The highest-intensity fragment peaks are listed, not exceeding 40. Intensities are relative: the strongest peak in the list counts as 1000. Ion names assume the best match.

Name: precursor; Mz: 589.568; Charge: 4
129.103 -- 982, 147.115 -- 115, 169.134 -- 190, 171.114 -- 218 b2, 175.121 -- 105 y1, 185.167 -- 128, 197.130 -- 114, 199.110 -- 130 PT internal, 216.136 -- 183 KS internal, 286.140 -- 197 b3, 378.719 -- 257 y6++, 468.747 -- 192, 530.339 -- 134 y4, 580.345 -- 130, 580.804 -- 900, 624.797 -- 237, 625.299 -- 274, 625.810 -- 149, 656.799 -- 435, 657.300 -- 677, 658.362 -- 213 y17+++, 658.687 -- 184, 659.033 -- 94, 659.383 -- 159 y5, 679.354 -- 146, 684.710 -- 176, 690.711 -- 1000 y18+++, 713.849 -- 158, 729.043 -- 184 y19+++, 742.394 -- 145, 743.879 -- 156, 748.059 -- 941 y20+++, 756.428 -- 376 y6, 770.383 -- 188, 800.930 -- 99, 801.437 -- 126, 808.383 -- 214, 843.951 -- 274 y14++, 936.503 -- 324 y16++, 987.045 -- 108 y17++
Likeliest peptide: IGDPTGKSETRKPMTPEELLR (prob. 0.99)
Calculated mass: 2354.2264 Da
Intensity explained: 44%
Cleavages seen: 10 of 20
From protein: Tyrosine--tRNA ligase (tyrS, A0A8S0XV30)
Position in protein: 140-160
Species: Acididesulfobacillus acetoxydans
Order not shown by the fragments: G6-K7, S8-T15, E18-L20

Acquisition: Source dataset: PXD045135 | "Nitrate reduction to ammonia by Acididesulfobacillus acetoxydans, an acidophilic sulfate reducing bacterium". The sample originates from Acididesulfobacillus acetoxydans. Recorded for this sample: strain: DSM 29876; material: cells; medium: anoxic basal medium with glycerol and yeast extract; time: mid-exponential phase; treatment: sulfate as electron acceptor (20 mM sulfate). Protease for the digest: trypsin. For these measurements the instrument was Orbitrap Exploris 480 and fragmentation was done by HCD.